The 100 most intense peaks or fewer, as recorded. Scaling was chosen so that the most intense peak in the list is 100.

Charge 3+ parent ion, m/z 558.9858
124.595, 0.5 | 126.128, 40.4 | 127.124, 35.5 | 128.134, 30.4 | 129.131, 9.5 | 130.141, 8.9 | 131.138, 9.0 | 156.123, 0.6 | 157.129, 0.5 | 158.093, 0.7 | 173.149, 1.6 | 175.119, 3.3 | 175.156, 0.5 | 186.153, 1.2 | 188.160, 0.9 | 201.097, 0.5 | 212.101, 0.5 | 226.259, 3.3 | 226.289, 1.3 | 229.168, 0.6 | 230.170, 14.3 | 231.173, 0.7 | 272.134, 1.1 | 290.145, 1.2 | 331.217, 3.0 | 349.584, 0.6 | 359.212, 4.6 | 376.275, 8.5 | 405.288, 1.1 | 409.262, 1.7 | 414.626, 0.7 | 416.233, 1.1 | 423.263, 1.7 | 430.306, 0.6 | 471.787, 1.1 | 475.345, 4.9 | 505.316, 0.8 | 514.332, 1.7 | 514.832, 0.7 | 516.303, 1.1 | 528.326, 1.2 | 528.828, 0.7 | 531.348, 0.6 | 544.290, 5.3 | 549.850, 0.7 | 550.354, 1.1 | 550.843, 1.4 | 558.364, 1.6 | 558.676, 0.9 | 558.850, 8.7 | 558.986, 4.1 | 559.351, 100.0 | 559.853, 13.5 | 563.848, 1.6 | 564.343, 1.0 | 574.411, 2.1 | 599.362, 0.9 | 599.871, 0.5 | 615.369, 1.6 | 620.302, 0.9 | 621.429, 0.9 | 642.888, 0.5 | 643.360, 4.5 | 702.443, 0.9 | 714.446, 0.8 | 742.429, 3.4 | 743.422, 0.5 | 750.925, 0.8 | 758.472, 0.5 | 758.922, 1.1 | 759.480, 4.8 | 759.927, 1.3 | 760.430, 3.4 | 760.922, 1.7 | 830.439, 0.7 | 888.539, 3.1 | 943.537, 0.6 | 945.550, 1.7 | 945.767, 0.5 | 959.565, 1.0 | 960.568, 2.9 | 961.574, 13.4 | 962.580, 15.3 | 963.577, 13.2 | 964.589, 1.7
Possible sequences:
- (tmt)-EK(tmt)EPIAASTN(deam)R (confidence 85%)
PTMs: a TMT 6/10/11-plex tag on the N-terminus, a TMT 6/10/11-plex tag on K2 and deamidation on N10; Theoretical neutral mass: 1673.9354 Da; Precursor mass error: +0.1 ppm; Cleavages seen: 9 of 10; Residues whose order the peaks leave open: K2-E3
Marked peaks:
* 175.119 = y1
* 290.145 = y2
* 620.302 = y6
* 830.439 = y8
* 359.212 = b1
* 423.263 = b3²⁺
* 471.787 = b4²⁺
* 528.326 = b5²⁺
* 563.848 = b6²⁺
* 599.362 = b7²⁺
* 642.888 = b8²⁺
* 750.925 = b10²⁺
* 158.093 = y1-NH3
* 272.134 = y2-H2O
* 331.217 = a1
* 558.986 = precursor³⁺
* 230.170 = whole tag
* 126.128 = tag reporter
* 127.124 = tag reporter
* 128.134 = tag reporter
* 129.131 = tag reporter
* 130.141 = tag reporter
* 131.138 = tag reporter
* 231.173 = whole tag+i
* 528.828 = b5²⁺+i

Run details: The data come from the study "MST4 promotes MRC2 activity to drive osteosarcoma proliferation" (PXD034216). Species of origin: Homo sapiens. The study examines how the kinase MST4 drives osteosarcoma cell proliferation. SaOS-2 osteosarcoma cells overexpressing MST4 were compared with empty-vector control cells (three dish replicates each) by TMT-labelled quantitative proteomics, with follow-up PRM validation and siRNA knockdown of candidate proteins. Recorded for this sample: strain: SaOS-2; material: osteosarcoma cells; tmt mix: MST4 overexpression and empty vector control, three replicates each. Proteins were cut into peptides with trypsin. Peptides were fragmented with HCD and the spectra were recorded on Orbitrap Fusion.